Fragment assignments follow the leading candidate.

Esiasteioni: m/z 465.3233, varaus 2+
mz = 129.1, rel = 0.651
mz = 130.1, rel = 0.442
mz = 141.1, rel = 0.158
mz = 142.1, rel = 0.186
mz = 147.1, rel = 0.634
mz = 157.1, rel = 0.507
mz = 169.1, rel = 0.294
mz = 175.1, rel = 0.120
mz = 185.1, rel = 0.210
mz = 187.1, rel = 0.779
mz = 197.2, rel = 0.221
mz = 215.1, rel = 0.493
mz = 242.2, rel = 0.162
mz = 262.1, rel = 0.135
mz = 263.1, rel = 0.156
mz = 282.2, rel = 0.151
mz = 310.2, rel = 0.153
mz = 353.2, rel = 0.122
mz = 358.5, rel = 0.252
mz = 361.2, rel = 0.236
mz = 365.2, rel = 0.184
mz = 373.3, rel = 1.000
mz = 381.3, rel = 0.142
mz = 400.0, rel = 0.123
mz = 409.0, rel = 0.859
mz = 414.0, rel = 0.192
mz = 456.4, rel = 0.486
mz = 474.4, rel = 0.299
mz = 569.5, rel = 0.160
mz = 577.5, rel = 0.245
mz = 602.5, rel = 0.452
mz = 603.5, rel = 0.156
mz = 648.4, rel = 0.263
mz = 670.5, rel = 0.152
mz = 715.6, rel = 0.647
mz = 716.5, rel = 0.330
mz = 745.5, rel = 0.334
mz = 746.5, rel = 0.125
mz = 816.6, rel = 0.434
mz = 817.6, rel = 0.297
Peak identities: 373.3 y3; 187.1 a2; 129.1 y1-H2O; 715.6 y6; 147.1 y1; 215.1 b2; 602.5 y5; 716.5 y6 13C; 474.4 y4; 358.5 y6^2; 197.2 b2-H2O; 242.2 y2-H2O; 603.5 y5 13C; 310.2 b3-H2O; 670.5 b6
Proposed sequence: TLLKTIIK (95%)
PTMs: none | Calculated mass: 928.6321 Da | Matched intensity: 49% | Organism: Homo sapiens | Precursor neutral mass: 928.632 Da | Order not fixed by the main ion series: T1-L2

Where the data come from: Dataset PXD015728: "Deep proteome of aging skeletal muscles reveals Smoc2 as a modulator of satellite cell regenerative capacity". Sample from Homo sapiens. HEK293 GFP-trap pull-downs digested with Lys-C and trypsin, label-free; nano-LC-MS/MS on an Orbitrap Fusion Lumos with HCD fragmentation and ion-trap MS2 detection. Proteins were cut into peptides with trypsin. Instrument of acquisition: Orbitrap Fusion Lumos. MS2 resolution: low (0.5 m/z tolerance).